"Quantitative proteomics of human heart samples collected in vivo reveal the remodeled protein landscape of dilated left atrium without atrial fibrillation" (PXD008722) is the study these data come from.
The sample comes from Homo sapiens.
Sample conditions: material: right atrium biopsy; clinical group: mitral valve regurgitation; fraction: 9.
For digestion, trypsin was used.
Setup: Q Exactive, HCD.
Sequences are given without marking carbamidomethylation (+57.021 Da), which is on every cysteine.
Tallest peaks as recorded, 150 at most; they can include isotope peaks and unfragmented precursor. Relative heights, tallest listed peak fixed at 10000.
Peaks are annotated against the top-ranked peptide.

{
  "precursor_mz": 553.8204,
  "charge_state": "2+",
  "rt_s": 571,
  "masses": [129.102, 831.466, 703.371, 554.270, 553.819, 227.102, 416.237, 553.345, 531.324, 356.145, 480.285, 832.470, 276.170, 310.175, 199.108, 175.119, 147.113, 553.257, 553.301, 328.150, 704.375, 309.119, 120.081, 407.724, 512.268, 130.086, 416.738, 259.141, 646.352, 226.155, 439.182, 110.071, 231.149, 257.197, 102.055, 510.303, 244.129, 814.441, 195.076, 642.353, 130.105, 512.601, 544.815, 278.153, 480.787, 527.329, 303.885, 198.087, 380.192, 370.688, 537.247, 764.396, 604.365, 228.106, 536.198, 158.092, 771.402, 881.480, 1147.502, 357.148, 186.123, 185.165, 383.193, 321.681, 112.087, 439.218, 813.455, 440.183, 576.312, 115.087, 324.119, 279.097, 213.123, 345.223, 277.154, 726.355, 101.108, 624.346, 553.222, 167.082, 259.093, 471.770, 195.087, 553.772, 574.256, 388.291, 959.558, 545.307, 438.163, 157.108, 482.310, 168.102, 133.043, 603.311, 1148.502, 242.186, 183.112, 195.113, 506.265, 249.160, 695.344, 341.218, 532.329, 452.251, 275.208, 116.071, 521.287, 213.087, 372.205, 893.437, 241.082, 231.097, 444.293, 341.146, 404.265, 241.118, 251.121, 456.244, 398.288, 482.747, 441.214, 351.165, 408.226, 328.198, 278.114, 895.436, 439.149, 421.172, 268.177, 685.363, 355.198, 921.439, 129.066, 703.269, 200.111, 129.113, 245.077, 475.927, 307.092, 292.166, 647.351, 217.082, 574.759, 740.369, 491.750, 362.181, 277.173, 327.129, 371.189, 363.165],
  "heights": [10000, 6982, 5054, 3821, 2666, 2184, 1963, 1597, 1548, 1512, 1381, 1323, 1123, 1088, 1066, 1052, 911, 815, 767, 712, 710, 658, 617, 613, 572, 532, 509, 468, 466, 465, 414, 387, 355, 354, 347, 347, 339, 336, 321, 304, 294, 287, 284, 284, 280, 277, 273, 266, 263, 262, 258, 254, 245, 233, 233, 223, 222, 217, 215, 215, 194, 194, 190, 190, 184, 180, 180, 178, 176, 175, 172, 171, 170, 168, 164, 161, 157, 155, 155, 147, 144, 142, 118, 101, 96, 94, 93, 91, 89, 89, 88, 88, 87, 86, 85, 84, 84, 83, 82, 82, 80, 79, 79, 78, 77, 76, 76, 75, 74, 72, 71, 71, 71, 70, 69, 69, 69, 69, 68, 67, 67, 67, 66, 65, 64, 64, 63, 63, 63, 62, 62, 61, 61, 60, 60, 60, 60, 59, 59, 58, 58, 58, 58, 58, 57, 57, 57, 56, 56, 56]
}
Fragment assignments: imm(K) 101.108, imm(R-NH3) 112.087, imm(F) 120.081, imm(R) 129.113, y1-H2O 157.108, y1-NH3 158.092, y1 175.119, KG internal 186.123, SVG internal 244.129, KK internal 257.197, b2-NH3 259.141, b2 276.170, b2 iso1 277.173, y3-NH3 328.198, y3 345.223, b3 404.265, y8-NH3^2 407.724, y8-NH3^2 iso1 408.226, y8^2 416.237, y8^2 iso1 416.738, y4 444.293, y9-NH3^2 471.770, y9^2 480.285, y9^2 iso1 480.787, y5 531.324, y5 iso1 532.329, p-H2O^2 544.815, p-NH3^2 545.307, p^2 553.819, b5 576.312, y6 646.352, y6 iso1 647.351, y7-H2O 685.363, y7 703.371, y7 iso1 704.375, y8-H2O 813.455, y8-NH3 814.441, y8 831.466, y8 iso1 832.470, y9 959.558
Putative peptide: FKKGDSVGLR [very high, 99%]
Theoretical neutral mass: 1105.6244 Da; Error: +1.7 ppm; Explained intensity: 43%; Backbone bonds with an ion: 8 of 9; From protein: Tight junction protein 2 (TJP2, Q9UDY2); Protein's organism: Homo sapiens; Measured neutral mass: 1105.626 Da